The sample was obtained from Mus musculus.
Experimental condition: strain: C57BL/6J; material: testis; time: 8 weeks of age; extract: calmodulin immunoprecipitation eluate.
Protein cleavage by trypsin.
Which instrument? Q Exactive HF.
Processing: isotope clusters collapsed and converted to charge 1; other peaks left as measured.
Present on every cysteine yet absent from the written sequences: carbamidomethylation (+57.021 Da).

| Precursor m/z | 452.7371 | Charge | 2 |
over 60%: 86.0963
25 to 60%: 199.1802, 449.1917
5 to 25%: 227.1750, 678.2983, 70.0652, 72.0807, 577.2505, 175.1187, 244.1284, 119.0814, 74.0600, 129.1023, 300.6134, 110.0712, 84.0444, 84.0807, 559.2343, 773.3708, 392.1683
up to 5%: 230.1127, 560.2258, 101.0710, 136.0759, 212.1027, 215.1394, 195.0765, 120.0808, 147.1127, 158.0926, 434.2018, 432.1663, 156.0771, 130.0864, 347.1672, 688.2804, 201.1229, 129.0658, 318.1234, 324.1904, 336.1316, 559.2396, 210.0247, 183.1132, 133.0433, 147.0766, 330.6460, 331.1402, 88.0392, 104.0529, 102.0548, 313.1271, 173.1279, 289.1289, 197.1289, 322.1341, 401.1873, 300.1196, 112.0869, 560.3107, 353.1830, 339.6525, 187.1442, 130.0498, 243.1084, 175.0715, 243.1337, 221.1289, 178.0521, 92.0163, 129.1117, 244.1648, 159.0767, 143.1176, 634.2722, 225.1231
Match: LLTQGGCR
How sure: 98%
Error: +0.0 ppm
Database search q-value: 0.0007
Protein: Espin (Espn, Q9ET47)
Position in protein: 89-96
Protein's organism: Mus musculus
Cleavage: one end was not made by the enzyme
Order taken from the database: G6-C7
Fragment ions:
imm T: 74.0600
imm Q-NH3: 84.0444
imm L/I: 86.0963
imm Q: 101.0710
imm R-NH3: 112.0869
imm R: 129.1117
imm C(cam): 133.0433
y1-NH3: 158.0926
y1: 175.1187
internal LT-CO: 187.1442
internal LT-H2O: 197.1289
a2: 199.1802
internal TQ-H2O: 212.1027
internal LT: 215.1394
b2: 227.1750
internal TQ: 230.1127
internal QGG: 243.1084
y5^2: 289.1289
y2-NH3: 318.1234
y6-H2O^2: 330.6460
y6-NH3^2: 331.1402
y6^2: 339.6525
y3: 392.1683
y4-NH3: 432.1663
y4: 449.1917
y5-NH3: 560.2258
y5: 577.2505
y6: 678.2983
y7-H2O: 773.3708